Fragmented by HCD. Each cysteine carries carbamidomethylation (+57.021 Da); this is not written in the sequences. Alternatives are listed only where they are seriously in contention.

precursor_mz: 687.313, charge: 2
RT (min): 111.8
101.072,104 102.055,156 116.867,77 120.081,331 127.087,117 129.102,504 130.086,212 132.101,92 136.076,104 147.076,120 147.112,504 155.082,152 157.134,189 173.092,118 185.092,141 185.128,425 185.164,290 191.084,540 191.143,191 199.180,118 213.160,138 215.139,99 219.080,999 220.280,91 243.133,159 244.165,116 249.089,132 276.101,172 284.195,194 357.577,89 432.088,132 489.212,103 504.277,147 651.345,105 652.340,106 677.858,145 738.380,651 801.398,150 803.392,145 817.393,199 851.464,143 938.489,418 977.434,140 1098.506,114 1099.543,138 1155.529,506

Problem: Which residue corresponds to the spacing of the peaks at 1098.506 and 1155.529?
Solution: With a residue mass of 57.021, glycine (G) matches the gap of 57.023.

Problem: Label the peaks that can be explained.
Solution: 132.101 (y1); 504.277 (y4); 651.345 (y5); 738.380 (y6); 851.464 (y7); 938.489 (y8); 1098.506 (y9); 1155.529 (y10); 219.080 (b2); 276.101 (b3); 243.133 (y2-H2O); 155.082 (b2-CH4SO); 191.084 (a2); 102.055 (imm E); 120.081 (imm F)

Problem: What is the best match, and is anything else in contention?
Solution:
  M[Oxidation]AGCSLSFRSEL, probability 99%

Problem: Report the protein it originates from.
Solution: Sulfotransferase 1A1 (SULT1A1, P50225), residues 284 to 295 (not unique: other genes encoding it, 3).

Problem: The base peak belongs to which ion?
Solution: The ion observed at m/z 219.080 is b2. It represents the first 2 residues (MA), charge 1+.

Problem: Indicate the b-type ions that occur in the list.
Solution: b2 and b3.